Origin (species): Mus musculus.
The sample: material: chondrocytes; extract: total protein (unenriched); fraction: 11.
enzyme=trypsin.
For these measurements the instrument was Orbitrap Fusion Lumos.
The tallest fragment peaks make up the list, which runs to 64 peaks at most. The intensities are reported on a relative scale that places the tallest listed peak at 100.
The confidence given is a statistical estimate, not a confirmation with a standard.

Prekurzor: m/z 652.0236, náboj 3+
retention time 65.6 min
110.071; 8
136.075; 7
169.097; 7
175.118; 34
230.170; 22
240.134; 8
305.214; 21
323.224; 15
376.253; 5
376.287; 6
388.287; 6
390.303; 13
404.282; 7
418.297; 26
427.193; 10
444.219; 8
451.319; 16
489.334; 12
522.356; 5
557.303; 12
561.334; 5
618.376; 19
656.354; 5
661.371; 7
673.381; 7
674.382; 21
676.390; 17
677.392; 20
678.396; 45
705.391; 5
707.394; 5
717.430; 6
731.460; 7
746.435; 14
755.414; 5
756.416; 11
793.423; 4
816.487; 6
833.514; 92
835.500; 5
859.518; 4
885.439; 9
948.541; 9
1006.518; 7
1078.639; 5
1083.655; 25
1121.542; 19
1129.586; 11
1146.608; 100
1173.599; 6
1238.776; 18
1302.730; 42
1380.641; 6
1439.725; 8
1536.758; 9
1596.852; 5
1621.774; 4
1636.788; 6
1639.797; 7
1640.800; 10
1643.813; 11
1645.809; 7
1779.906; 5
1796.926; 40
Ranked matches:
1. (tmtpro)-IAELC(cam)DDPK(tmtpro)ER [secure, 99%]
Elemental formula: C71[13C]14H142N18[15N]4O27S
Calculated monoisotopic mass: 1953.0487 Da
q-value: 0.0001
Source protein: Vinculin (Vcl, Q64727)
Residues: 418-428
Organism: Mus musculus
Observed mass: 1953.049 Da
Assigned peaks: y1 = 175.118; cleaved tag = 305.214; a1 = 390.303; b1 = 418.297; b2 = 489.334; b3 = 618.376; b4 = 731.460; y4-NH3 = 816.487; y4 = 833.514; y5 = 948.541; b6 = 1006.518; b7 = 1121.542; y10 = 1536.758
Probable co-eluting peptide: (tmtpro)-LAGAELPGDR [z=2] - y4 = 444.219; y5 = 557.303; b5 = 746.435; b6 = 859.518; y9 = 885.439